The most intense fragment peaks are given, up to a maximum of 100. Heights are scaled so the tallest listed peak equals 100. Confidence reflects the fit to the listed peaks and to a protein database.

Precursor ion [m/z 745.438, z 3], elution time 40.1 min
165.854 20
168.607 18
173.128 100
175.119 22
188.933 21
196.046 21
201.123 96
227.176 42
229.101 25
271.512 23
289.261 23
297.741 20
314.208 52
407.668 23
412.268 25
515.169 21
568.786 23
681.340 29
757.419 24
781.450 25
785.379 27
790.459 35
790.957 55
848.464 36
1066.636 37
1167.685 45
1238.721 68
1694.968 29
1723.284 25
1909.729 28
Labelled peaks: 412.268 [y3], 1066.636 [y10], 1167.685 [y11], 1238.721 [y12], 790.459 [y15²⁺], 201.123 [b2], 314.208 [b3], 781.450 [y15-H2O²⁺], 173.128 [a2], 227.176 [internal LL], 229.101 [internal PM], 790.957 [y15²⁺ isotope]
Rank 1: TVLLLDPMLATGQSIVAVHKK (0.90)
Backbone bonds with an ion: 7 of 20
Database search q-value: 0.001
Observed mass: 2233.292 Da
Residues whose order the peaks leave open: T1-V2, L4-D6, P7-L9, G12-V18, H19-K21

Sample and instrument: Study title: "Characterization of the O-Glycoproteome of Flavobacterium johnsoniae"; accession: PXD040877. Taxon: Flavobacterium johnsoniae UW101. Digested with trypsin. Mass spectrometer used: Orbitrap Fusion Lumos.